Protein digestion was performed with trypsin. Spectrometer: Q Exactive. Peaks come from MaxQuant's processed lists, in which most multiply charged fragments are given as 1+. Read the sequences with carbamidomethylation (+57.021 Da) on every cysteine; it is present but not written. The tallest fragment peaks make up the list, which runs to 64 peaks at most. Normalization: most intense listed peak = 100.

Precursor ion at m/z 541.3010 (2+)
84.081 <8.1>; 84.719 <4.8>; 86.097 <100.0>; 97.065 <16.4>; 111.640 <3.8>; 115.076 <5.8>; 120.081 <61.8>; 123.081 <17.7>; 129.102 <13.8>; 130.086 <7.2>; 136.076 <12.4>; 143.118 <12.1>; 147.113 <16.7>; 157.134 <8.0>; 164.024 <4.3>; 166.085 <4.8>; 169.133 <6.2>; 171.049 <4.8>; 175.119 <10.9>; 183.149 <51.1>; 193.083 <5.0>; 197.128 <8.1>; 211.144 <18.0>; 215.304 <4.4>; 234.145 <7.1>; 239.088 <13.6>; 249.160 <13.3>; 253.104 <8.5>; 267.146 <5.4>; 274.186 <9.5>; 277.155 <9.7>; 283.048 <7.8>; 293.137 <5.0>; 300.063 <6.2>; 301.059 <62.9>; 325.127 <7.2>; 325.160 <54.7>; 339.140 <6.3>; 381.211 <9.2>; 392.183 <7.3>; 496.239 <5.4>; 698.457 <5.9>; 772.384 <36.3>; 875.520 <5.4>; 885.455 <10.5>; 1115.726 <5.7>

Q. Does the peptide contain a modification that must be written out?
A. No reportable modification.

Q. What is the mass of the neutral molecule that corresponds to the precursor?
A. Multiplying (m/z − 1.00728) by 2 gives a neutral mass of 1080.587 Da.

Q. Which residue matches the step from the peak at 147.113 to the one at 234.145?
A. The interval measures 87.032 and matches serine (S), residue mass 87.032.

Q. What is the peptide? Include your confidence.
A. VPLYIDFSK 99%

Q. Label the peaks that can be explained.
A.
84.081: immonium K-17
86.097: immonium L/I
120.081: immonium F
129.102: y1-18
130.086: y1-17
136.076: immonium Y
147.113: y1
169.133: a2
197.128: b2
234.145: y2
381.211: y3
392.183: internal YID
496.239: y4
772.384: y6

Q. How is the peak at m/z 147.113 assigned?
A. For m/z 147.113, the assignment is y1: the last residue (K), charge 1+.

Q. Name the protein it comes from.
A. Thiol:disulfide interchange protein DsbC (CDV28_101171, A0A521G5I0), residues 81 to 89.